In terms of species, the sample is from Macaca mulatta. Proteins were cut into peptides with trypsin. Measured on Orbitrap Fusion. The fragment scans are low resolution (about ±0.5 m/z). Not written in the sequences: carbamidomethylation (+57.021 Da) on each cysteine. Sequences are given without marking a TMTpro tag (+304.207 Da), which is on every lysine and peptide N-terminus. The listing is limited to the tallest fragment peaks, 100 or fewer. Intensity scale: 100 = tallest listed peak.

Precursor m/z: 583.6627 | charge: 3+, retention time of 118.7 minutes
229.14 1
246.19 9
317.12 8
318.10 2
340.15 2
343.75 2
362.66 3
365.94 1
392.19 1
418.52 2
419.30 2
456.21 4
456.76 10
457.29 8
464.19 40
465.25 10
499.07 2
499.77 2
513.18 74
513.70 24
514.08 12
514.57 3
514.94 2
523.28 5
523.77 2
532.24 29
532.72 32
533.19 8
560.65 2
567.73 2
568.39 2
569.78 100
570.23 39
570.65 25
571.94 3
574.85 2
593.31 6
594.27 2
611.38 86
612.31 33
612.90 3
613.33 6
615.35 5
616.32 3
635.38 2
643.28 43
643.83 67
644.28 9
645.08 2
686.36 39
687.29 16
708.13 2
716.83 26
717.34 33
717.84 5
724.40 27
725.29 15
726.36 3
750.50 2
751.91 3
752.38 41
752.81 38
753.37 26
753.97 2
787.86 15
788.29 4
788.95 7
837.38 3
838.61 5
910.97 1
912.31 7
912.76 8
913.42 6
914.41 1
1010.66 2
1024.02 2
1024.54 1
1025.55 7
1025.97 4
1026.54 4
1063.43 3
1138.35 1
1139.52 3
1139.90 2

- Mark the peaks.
  y2: 246.19
y3: 317.12
y4: 464.19
y5: 611.38
y6: 724.40
y6^2: 362.66
y7: 837.38
y9: 1063.43
y9^2: 532.72
y10^2: 567.73
b2: 615.35
b3: 686.36
b5: 912.31
b5^2: 456.76
b6: 1025.55
b6^2: 513.18
b7^2: 569.78
b8^2: 643.83
b9^2: 717.34
b10^2: 752.38
b11^2: 787.86
y5-18: 593.31
y4 iso1: 465.25
y5-18 iso1: 594.27
y5 iso1: 612.31
b3 iso1: 687.29
y6 iso1: 725.29

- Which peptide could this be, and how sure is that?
  FYAPELLFFAAR
Conf.: almost certain, 99%

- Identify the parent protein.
  Albumin (ALB, Q28522), residues 165 to 176 (other genes whose proteins hold it: 1).

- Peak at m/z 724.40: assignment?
  Ion y6 is the peak at m/z 724.40: the last 6 residues (LFFAAR), charge 1+.

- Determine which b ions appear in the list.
  b2, b3, b5, b6, b7, b8, b9, b10 and b11.

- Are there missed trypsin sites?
  None.